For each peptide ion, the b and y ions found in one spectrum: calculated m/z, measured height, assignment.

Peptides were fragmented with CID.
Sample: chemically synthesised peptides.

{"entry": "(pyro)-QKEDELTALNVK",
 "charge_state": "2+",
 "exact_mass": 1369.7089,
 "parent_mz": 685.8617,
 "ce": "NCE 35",
 "data": [[240.1343,31.01,"b2"],[246.1812,5.00,"y2"],[323.2001,4.00,"y6++"],[360.2242,15.00,"y3"],[369.1768,23.00,"b3"],[379.7422,3.00,"y7++"],[414.1927,2.00,"b7++"],[444.2635,4.00,"y8++"],[449.7113,4.00,"b8++"],[473.3082,18.99,"y4"],[484.2038,70.02,"b4"],[501.7769,14.00,"y9++"],[506.2533,2.00,"b9++"],[544.3453,37.99,"y5"],[563.2748,3.00,"b10++"],[566.2982,8.00,"y10++"],[612.8090,9.00,"b11++"],[613.2464,26.00,"b5"],[630.3457,7.00,"y11++"],[645.3930,64.99,"y6"],[726.3304,16.00,"b6"],[758.4771,87.01,"y7"],[827.3781,8.00,"b7"],[887.5197,100.00,"y8"],[898.4153,10.00,"b8"],[1002.5466,77.98,"y9"],[1011.4993,10.00,"b9"],[1125.5422,11.00,"b10"],[1131.5892,24.00,"y10"],[1224.6107,11.00,"b11"]]}

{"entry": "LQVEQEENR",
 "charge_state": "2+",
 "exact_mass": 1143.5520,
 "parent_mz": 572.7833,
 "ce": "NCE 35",
 "data": [[242.1499,36.01,"b2"],[289.1619,6.00,"y2"],[341.2183,14.00,"b3"],[418.2045,8.00,"y3"],[452.2120,3.00,"y7++"],[470.2609,7.00,"b4"],[516.2413,6.00,"y8++"],[547.2471,13.00,"y4"],[598.3195,3.00,"b5"],[675.3057,26.00,"y5"],[727.3621,3.00,"b6"],[804.3483,45.00,"y6"],[856.4047,3.00,"b7"],[903.4166,100.00,"y7"],[970.4476,2.00,"b8"]]}

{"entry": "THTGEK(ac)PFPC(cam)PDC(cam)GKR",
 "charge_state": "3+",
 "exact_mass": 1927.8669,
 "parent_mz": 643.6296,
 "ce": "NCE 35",
 "data": [[199.0951,1.00,"b4++"],[239.1139,18.01,"b2"],[260.6367,6.00,"y4++"],[263.6164,1.00,"b5++"],[303.2139,2.00,"y2"],[340.1616,10.00,"b3"],[348.6692,4.00,"b6++"],[360.2354,3.00,"y3"],[366.6765,9.00,"y6++"],[397.1830,37.01,"b4"],[446.6918,1.00,"y7++"],[470.7298,11.00,"b8++"],[495.2182,50.98,"y8++"],[519.2562,3.00,"b9++"],[520.2661,9.00,"y4"],[526.2256,4.00,"b5"],[568.7524,4.00,"y9++"],[599.2715,16.00,"b10++"],[617.2788,25.00,"y10++"],[635.2930,23.00,"y5"],[696.3311,23.00,"b6"],[702.3315,15.00,"y11++"],[705.3113,2.00,"b12++"],[732.3458,40.99,"y6"],[766.8528,4.00,"y12++"],[785.3267,2.00,"b13++"],[793.3839,3.00,"b7"],[795.3636,60.01,"y13++"],[813.8374,1.00,"b14++"],[845.8875,100.00,"y14++"],[877.8849,1.00,"b15++"],[892.3764,13.00,"y7"],[940.4523,21.00,"b8"],[989.4291,62.99,"y8"],[1136.4976,1.00,"y9"],[1197.5358,1.00,"b10"],[1233.5503,3.00,"y10"],[1409.6155,1.00,"b12"]]}

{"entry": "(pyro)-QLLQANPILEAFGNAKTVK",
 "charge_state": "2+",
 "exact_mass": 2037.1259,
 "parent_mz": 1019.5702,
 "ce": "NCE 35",
 "data": [[338.2074,10.00,"b3"],[347.2289,6.00,"y3"],[466.2660,25.00,"b4"],[468.2691,1.00,"y9++"],[475.3239,5.00,"y4"],[537.3031,34.01,"b5"],[546.3610,5.00,"y5"],[589.3324,3.00,"y11++"],[651.3461,25.00,"b6"],[660.4039,4.00,"y6"],[694.4008,14.00,"y13++"],[717.4254,24.00,"y7"],[748.3988,9.00,"b7"],[751.4223,17.00,"y14++"],[786.9409,13.00,"y15++"],[846.4594,2.00,"b16++"],[850.9702,10.00,"y16++"],[861.4828,13.00,"b8"],[864.4938,27.00,"y8"],[896.9832,2.00,"b17++"],[907.5121,5.00,"y17++"],[935.5309,45.00,"y9"],[946.5175,1.00,"b18++"],[964.0542,1.00,"y18++"],[974.5670,6.00,"b9"],[1064.5735,38.99,"y10"],[1103.6095,5.00,"b10"],[1174.6466,3.00,"b11"],[1177.6576,38.99,"y11"],[1290.7416,6.00,"y12"],[1321.7151,1.00,"b12"],[1387.7944,100.00,"y13"],[1501.8373,18.01,"y14"],[1563.8165,5.00,"b15"],[1572.8744,8.00,"y15"],[1792.9592,2.00,"b17"],[1892.0276,4.00,"b18"]]}

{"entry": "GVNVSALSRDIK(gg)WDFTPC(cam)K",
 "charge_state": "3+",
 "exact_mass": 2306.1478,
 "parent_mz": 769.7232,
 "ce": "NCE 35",
 "data": [[253.1256,5.00,"y4++"],[271.1401,13.00,"b3"],[307.1435,4.00,"y2"],[326.6598,5.00,"y5++"],[370.2085,11.00,"b4"],[384.1733,3.00,"y6++"],[404.1962,45.00,"y3"],[457.2405,11.00,"b5"],[477.2129,3.00,"y7++"],[500.2645,7.00,"b10++"],[505.2439,17.00,"y4"],[528.2776,11.00,"b6"],[556.8066,10.00,"b11++"],[598.2819,31.01,"y8++"],[641.3617,14.00,"b7"],[652.3123,37.99,"y5"],[654.8239,18.01,"y9++"],[677.8755,71.00,"b12++"],[712.3373,26.00,"y10++"],[728.3937,14.00,"b8"],[790.3879,18.01,"y11++"],[828.4286,22.00,"b14++"],[833.9039,31.01,"y12++"],[884.4948,16.00,"b9"],[890.4460,64.99,"y13++"],[901.9628,14.00,"b15++"],[925.9645,37.01,"y14++"],[952.4867,17.00,"b16++"],[953.4186,100.00,"y7"],[969.4805,95.02,"y15++"],[999.5218,18.99,"b10"],[1001.0131,11.00,"b17++"],[1019.0148,22.00,"y16++"],[1076.0363,60.01,"y17++"],[1081.0284,17.00,"b18++"],[1112.6058,56.01,"b11"],[1125.5704,3.00,"y18++"],[1195.5564,10.00,"y8"],[1308.6405,2.00,"y9"],[1354.7438,3.00,"b12"]]}

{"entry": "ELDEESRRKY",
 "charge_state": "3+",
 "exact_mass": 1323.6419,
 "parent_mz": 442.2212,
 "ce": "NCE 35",
 "data": [[182.0812,33.33,"y1"],[355.2088,33.33,"y5++"],[419.7301,83.35,"y6++"],[430.1932,50.00,"b7++"],[484.2514,50.00,"y7++"],[541.7649,100.00,"y8++"],[572.2913,66.65,"b9++"],[703.2781,33.33,"b6"]]}

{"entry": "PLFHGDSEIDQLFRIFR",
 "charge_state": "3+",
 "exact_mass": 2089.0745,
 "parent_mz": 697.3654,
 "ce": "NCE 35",
 "data": [[211.1441,6.85,"b2"],[322.1874,2.74,"y2"],[334.1635,1.37,"b6++"],[358.2125,9.59,"b3"],[369.7241,1.37,"y5++"],[426.2661,10.96,"y6++"],[435.2714,4.11,"y3"],[442.2009,2.74,"b8++"],[490.2954,68.49,"y7++"],[495.2714,12.33,"b4"],[498.7429,2.74,"b9++"],[547.8089,4.11,"y8++"],[552.2929,5.48,"b5"],[556.2563,2.74,"b10++"],[591.3726,1.37,"y4"],[604.3510,26.02,"y9++"],[620.2856,4.11,"b11++"],[667.3198,13.70,"b6"],[668.8723,32.88,"y10++"],[676.8277,4.11,"b12++"],[712.3882,91.77,"y11++"],[738.4410,2.74,"y5"],[750.3619,1.37,"b13++"],[754.3519,15.07,"b7"],[769.9017,24.67,"y12++"],[798.4125,100.00,"y13++"],[828.4125,4.11,"b14++"],[851.5250,4.11,"y6"],[866.9419,94.52,"y14++"],[883.3945,8.22,"b8"],[884.9545,6.85,"b15++"],[940.4761,69.83,"y15++"],[958.4887,5.48,"b16++"],[979.5836,10.96,"y7"],[996.4785,1.37,"b9"],[997.0181,16.44,"y16++"],[1094.6106,1.37,"y8"],[1111.5055,13.70,"b10"]]}

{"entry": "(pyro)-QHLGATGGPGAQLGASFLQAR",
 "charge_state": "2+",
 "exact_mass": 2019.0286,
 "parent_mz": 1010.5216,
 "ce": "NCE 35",
 "data": [[362.1823,14.00,"b3"],[374.2146,8.00,"y3"],[419.2037,33.01,"b4"],[465.7250,4.00,"b11++"],[487.2987,14.00,"y4"],[490.2408,25.00,"b5"],[529.7543,2.00,"b12++"],[545.8038,2.00,"y10++"],[581.3224,3.00,"y11++"],[586.2964,1.00,"b13++"],[591.2885,7.00,"b6"],[609.8331,1.00,"y12++"],[614.8071,1.00,"b14++"],[634.3671,14.00,"y5"],[648.3100,11.00,"b7"],[650.3256,2.00,"b15++"],[658.3595,28.00,"y13++"],[686.8702,15.00,"y14++"],[693.8417,2.00,"b16++"],[705.3315,34.01,"b8"],[715.3810,3.00,"y15++"],[721.3992,34.01,"y6"],[765.9048,5.00,"y16++"],[767.3759,2.00,"b17++"],[792.4363,26.00,"y7"],[801.4233,2.00,"y17++"],[802.3842,2.00,"b9"],[823.9179,4.00,"b18++"],[829.9341,5.00,"y18++"],[849.4577,100.00,"y8"],[859.4057,18.01,"b10"],[886.4761,22.00,"y19++"],[887.9472,2.00,"b19++"],[923.4658,4.00,"b20++"],[930.4428,31.01,"b11"],[955.0056,3.00,"y20++"],[962.5418,60.99,"y9"],[1058.5013,38.99,"b12"],[1090.6003,54.98,"y10"],[1161.6375,22.00,"y11"],[1171.5854,43.99,"b13"],[1218.6589,10.00,"y12"],[1228.6069,15.00,"b14"],[1299.6440,20.00,"b15"],[1315.7117,93.02,"y13"],[1372.7332,45.00,"y14"],[1386.6760,6.00,"b16"],[1429.7546,77.00,"y15"],[1530.8024,47.00,"y16"],[1533.7445,7.00,"b17"],[1601.8395,8.00,"y17"],[1646.8285,11.00,"b18"],[1658.8608,16.00,"y18"],[1771.9449,1.00,"y19"],[1774.8871,9.00,"b19"],[1845.9242,8.00,"b20"]]}

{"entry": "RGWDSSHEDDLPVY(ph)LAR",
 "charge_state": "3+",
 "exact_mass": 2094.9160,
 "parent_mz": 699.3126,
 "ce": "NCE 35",
 "data": [[359.2401,2.00,"y3"],[399.6991,22.00,"y6++"],[413.6832,6.00,"b7++"],[456.2411,3.00,"y7++"],[478.2045,12.00,"b8++"],[513.7546,2.00,"y8++"],[515.2361,13.00,"b4"],[535.7180,18.01,"b9++"],[571.2681,3.00,"y9++"],[593.2314,100.00,"b10++"],[602.2698,10.00,"y4"],[635.7894,20.00,"y10++"],[649.7734,45.00,"b11++"],[689.3002,22.00,"b6"],[747.8340,2.00,"b13++"],[747.8348,1.00,"y12++"],[791.3509,10.00,"y13++"],[798.3910,73.00,"y6"],[826.3591,7.00,"b7"],[848.8643,1.00,"y14++"],[869.3489,3.00,"b14++"],[911.4750,16.00,"y7"],[925.8909,4.00,"b15++"],[941.9040,1.00,"y15++"],[955.4017,2.00,"b8"],[961.4095,3.00,"b16++"],[970.4147,3.00,"y16++"],[1026.5020,5.00,"y8"],[1070.4286,1.00,"b9"],[1141.5289,7.00,"y9"],[1185.4556,2.00,"b10"],[1270.5715,1.00,"y10"],[1298.5397,8.00,"b11"]]}

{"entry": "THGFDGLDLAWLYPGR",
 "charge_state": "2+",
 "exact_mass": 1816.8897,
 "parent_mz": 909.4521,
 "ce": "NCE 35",
 "data": [[296.1353,5.00,"b3"],[329.1932,40.99,"y3"],[443.2037,6.00,"b4"],[488.2742,2.00,"y8++"],[492.2565,68.02,"y4"],[514.2458,1.00,"b10++"],[558.2307,30.00,"b5"],[605.3406,43.99,"y5"],[615.2521,4.00,"b6"],[728.3362,24.00,"b7"],[745.3591,2.00,"b13++"],[790.3988,5.00,"y14++"],[791.4199,64.99,"y6"],[793.8856,2.00,"b14++"],[822.3963,3.00,"b15++"],[843.3632,35.01,"b8"],[858.9283,33.01,"y15++"],[862.4570,38.99,"y7"],[956.4472,24.00,"b9"],[975.5411,52.00,"y8"],[1027.4844,52.98,"b10"],[1090.5680,42.99,"y9"],[1203.6521,8.00,"y10"],[1213.5636,35.01,"b11"],[1260.6736,66.99,"y11"],[1326.6477,72.02,"b12"],[1375.7004,29.00,"y12"],[1489.7111,73.00,"b13"],[1522.7689,15.00,"y13"],[1579.7904,100.00,"y14"],[1586.7638,2.00,"b14"],[1643.7853,1.00,"b15"]]}

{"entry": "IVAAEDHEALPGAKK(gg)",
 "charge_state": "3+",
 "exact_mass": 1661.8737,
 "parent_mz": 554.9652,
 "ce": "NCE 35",
 "data": [[213.1598,10.00,"b2"],[230.6475,1.00,"y3++"],[261.1557,3.00,"y1"],[284.1969,1.00,"b3"],[307.6847,70.02,"y5++"],[355.2340,2.00,"b4"],[364.2267,4.00,"y6++"],[389.2507,5.00,"y2"],[433.2061,3.00,"b8++"],[460.2878,5.00,"y3"],[464.2665,2.00,"y8++"],[468.7247,11.00,"b9++"],[484.2766,5.00,"b5"],[517.3093,32.01,"y4"],[525.2667,43.99,"b10++"],[532.7960,7.00,"y9++"],[573.7931,3.00,"b11++"],[590.3094,3.00,"y10++"],[599.3035,2.00,"b6"],[602.3038,7.00,"b12++"],[614.3621,50.98,"y5"],[637.8224,9.00,"b13++"],[654.8307,5.00,"y11++"],[690.3493,17.00,"y12++"],[725.8679,100.00,"y13++"],[736.3624,4.00,"b7"],[775.4021,9.00,"y14++"],[798.4832,3.00,"y7"],[865.4050,1.00,"b8"],[936.4421,14.00,"b9"],[1049.5262,21.00,"b10"]]}

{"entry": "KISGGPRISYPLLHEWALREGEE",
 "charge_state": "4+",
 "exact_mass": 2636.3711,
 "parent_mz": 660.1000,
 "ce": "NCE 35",
 "data": [[507.2963,9.00,"b14+++"],[530.3009,1.00,"b10++"],[550.3105,18.99,"b15+++"],[612.3369,8.00,"b16+++"],[619.2682,10.00,"y5"],[628.2888,8.00,"y10++"],[635.3693,2.00,"b12++"],[636.0160,11.00,"b17+++"],[684.8307,1.00,"y11++"],[691.9114,13.00,"b13++"],[696.4152,3.00,"b7"],[725.7444,5.00,"b19+++"],[732.3522,7.00,"y6"],[751.3868,2.00,"y19+++"],[760.4408,8.00,"b14++"],[768.7585,2.00,"b20+++"],[770.3940,5.00,"y20+++"],[787.7657,3.00,"b21+++"],[789.8992,3.00,"y13++"],[799.4046,100.00,"y21+++"],[803.3893,9.00,"y7"],[824.9621,3.00,"b15++"],[830.7799,12.00,"b22+++"],[837.0993,62.99,"y22+++"],[971.4889,1.00,"y16++"],[989.4687,16.00,"y8"],[1118.5112,8.00,"y9"],[1255.1454,1.00,"y22++"],[1255.5702,3.00,"y10"]]}